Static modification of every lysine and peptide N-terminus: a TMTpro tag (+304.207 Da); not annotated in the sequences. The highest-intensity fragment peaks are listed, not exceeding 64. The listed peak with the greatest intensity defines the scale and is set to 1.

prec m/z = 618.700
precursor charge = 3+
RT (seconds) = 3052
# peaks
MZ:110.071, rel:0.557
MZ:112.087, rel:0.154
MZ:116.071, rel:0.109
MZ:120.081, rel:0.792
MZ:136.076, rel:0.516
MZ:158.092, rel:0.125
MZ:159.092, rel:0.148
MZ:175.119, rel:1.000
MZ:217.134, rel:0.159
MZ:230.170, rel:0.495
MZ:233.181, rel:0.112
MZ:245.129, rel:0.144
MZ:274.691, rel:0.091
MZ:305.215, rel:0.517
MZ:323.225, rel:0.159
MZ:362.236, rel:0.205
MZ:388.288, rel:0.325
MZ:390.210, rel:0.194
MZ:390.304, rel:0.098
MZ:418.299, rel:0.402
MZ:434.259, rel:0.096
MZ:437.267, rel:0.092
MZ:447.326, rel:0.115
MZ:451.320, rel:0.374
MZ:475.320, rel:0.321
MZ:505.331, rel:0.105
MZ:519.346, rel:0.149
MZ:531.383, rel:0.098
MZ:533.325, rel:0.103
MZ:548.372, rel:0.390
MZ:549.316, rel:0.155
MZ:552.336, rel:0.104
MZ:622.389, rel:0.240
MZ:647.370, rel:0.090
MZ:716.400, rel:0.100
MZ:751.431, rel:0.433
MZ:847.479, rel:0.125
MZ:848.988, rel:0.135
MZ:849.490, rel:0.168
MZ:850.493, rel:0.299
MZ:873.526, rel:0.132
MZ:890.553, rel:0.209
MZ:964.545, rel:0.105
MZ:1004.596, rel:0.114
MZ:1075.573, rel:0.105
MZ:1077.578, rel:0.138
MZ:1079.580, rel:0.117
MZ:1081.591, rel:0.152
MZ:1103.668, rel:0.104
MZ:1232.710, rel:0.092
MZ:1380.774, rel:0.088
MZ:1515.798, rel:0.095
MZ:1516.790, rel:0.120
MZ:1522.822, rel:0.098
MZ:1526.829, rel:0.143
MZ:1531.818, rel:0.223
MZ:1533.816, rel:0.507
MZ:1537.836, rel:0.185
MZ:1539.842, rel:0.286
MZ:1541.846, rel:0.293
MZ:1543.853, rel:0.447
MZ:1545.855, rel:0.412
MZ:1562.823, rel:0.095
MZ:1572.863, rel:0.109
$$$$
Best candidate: GLFEVNPWKR (confident)
Modifications: only the fixed ones
Chemical formula: C75[13C]14H138N18[15N]4O20
Monoisotopic mass: 1853.0809 Da
Cleavages seen: 7 of 9
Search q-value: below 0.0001
Protein match: Adipocyte plasma membrane-associated protein (APMAP, Q9HDC9)
Observed mass: 1853.078 Da
Order taken from the database: P7-K9
What each peak is:
ion	m/z
y1 +R	175.119
y4 +PWK	890.553
y5 +N	1004.596
y6 +V	1103.668
y6++	552.336
y7 +E	1232.710
b1 +G	362.236
b2 +L	475.320
b3 +F	622.389
b4 +E	751.431
b5 +V	850.493
b6 +N	964.545
y1-NH3	158.092
y4-NH3	873.526
y4-NH3++	437.267
a2	447.326
R-NH3 immonium	112.087
F immonium	120.081
W immonium	159.092
cleaved tag	305.215

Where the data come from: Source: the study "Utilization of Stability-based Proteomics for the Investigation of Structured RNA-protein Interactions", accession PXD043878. The sample was prepared from Homo sapiens. The proteins were cleaved with trypsin. The instrument was Orbitrap Exploris 480, and the fragmentation method was HCD.